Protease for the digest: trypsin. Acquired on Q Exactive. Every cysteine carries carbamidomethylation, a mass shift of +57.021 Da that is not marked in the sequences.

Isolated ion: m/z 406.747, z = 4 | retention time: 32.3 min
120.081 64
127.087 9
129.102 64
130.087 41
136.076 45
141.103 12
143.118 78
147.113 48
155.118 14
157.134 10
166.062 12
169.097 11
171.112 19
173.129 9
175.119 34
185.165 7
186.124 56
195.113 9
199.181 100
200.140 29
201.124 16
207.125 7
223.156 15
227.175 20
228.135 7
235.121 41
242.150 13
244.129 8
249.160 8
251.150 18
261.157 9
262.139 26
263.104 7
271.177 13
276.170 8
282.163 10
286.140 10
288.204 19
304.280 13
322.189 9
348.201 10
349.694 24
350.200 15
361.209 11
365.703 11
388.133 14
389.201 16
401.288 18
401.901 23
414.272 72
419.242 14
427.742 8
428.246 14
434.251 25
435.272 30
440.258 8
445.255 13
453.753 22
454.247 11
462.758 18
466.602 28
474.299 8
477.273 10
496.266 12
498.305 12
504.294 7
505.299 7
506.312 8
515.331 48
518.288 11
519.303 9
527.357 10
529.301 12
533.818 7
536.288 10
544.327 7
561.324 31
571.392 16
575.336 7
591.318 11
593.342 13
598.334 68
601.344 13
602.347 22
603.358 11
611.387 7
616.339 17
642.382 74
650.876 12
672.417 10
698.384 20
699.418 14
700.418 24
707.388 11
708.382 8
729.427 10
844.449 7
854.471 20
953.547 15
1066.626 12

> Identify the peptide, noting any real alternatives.
LLPPHLVGVHSLVDK
Reliability: 0.99

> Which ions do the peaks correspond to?
129.102 y1-H2O+, 130.087 y1-NH3+, 147.113 y1+, 199.181 a2+, 227.175 b2+, 244.129 y2-H2O+, 262.139 y2+, 348.201 int PHL, 349.694 y6++, 350.200 y13++++, 361.209 y3+, 401.901 y11+++, 427.742 y8++, 434.251 y12+++, 445.255 int LPPH, 466.602 y13+++, 474.299 y4+, 477.273 y9++, 504.294 y14+++, 533.818 y10++, 544.327 int PPHLV, 561.324 y5+, 593.342 y11-H2O++, 601.344 int PPHLVG, 602.347 y11++, 603.358 int PHLVGV, 650.876 y12++, 698.384 y6+, 854.471 y8+, 953.547 y9+, 1066.626 y10+